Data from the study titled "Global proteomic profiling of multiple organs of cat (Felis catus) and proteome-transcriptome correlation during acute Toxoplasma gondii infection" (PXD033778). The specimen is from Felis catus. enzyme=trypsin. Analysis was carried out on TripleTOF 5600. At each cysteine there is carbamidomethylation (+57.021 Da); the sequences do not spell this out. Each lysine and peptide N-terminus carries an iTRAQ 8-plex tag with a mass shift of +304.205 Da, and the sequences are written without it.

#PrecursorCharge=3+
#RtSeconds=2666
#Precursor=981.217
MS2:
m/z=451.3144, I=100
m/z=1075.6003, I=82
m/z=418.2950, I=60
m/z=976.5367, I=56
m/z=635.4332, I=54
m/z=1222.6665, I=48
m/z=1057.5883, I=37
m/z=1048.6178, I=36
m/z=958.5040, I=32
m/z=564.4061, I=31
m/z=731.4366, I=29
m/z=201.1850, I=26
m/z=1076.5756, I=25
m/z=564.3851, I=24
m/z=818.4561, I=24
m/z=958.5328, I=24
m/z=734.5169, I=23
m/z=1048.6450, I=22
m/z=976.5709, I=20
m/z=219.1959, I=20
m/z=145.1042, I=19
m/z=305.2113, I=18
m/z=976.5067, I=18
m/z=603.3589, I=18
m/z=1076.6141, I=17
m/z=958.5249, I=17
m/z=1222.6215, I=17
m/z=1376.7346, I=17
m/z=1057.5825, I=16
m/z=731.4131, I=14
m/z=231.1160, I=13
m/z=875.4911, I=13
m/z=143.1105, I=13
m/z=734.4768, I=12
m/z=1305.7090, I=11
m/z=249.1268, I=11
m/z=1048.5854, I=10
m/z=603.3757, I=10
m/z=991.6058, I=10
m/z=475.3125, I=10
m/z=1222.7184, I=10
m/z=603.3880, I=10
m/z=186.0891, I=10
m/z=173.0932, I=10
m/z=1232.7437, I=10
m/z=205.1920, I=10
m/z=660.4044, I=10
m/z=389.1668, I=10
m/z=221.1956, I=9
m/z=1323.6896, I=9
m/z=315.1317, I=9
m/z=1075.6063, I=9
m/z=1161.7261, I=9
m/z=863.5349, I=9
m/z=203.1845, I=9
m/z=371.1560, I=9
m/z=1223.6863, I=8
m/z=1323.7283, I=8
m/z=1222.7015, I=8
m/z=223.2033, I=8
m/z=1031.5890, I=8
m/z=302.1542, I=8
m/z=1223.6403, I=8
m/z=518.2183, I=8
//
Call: IGQGASGTVFTATDVALGQEVAIK - 99%
Molecular formula: C116[13C]14H217N33[15N]2O41 | Bond coverage: 20 of 23 | Precursor neutral mass: 2940.629 Da
Marked peaks: 451.3144 (y1+ +K), 564.4061 (y2+ +I), 635.4332 (y3+ +A), 734.5169 (y4+ +V), 863.5349 (y5+ +E), 991.6058 (y6+ +Q), 1048.6178 (y7+ +G), 1161.7261 (y8+ +L), 1232.7437 (y9+ +A), 418.2950 (b1+ +I), 475.3125 (b2+ +G), 603.3757 (b3+ +Q), 660.4044 (b4+ +G), 731.4366 (b5+ +A), 818.4561 (b6+ +S), 875.4911 (b7+ +G), 976.5367 (b8+ +T), 1075.6063 (b9+ +V), 1222.6665 (b10+ +F), 1323.7283 (b11+ +T), 1031.5890 (y7-NH3+), 958.5249 (b8-H2O+), 1057.5883 (b9-H2O+), 1305.7090 (b11-H2O+), 1376.7346 (b12-H2O+), 173.0932 (internal-TA), 315.1317 (internal-GQE), 389.1668 (internal-TATD), 305.2113 (intact tag)